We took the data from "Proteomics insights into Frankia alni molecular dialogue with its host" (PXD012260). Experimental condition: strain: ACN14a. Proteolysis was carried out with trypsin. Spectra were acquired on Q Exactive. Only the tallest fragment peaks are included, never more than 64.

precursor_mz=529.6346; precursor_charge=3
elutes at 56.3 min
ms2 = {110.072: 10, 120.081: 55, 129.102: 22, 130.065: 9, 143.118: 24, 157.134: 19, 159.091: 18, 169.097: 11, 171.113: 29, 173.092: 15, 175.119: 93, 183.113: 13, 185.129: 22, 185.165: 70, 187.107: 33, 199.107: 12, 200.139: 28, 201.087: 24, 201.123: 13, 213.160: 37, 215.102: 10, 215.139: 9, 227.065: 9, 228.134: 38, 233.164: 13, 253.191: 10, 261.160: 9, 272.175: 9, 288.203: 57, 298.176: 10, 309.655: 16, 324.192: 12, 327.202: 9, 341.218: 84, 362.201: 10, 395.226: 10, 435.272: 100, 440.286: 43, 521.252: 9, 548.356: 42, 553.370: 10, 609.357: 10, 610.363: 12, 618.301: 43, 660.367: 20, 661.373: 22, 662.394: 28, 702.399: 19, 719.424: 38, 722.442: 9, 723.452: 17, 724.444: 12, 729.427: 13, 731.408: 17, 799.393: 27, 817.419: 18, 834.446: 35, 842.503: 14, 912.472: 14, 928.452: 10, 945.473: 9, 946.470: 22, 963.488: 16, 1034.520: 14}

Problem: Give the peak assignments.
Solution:
* 175.12 = y1+
* 288.20 = y2+
* 435.27 = y3+
* 548.36 = y4+
* 662.39 = y5+
* 719.42 = y6+
* 834.45 = y7+
* 963.49 = y8+
* 1034.52 = y9+
* 213.16 = b2+
* 341.22 = b3+
* 440.29 = b4+
* 553.37 = b5+
* 702.40 = y6-NH3+
* 817.42 = y7-NH3+
* 945.47 = y8-H2O+
* 946.47 = y8-NH3+
* 324.19 = b3-NH3+
* 185.17 = a2+
* 157.13 = internal LA-CO
* 173.09 = internal AE-CO
* 185.13 = internal LA
* 200.14 = internal VQ-CO
* 201.09 = internal AE
* 228.13 = internal VQ
* 233.16 = internal LF-CO
* 261.16 = internal LF
* 327.20 = internal VQV
* 120.08 = imm(F)

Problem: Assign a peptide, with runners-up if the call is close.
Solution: LVQVLAEDGNLFLR (confidence 0.99)

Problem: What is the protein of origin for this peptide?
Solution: 5-amino-6-(5-phosphoribosylamino)uracil reductase (Riboflavin biosynthesis protein ribD) (ribD, Q0RNX4), residues 266 to 279.

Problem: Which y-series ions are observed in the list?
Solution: y1, y2, y3, y4, y5, y6, y7, y8 and y9.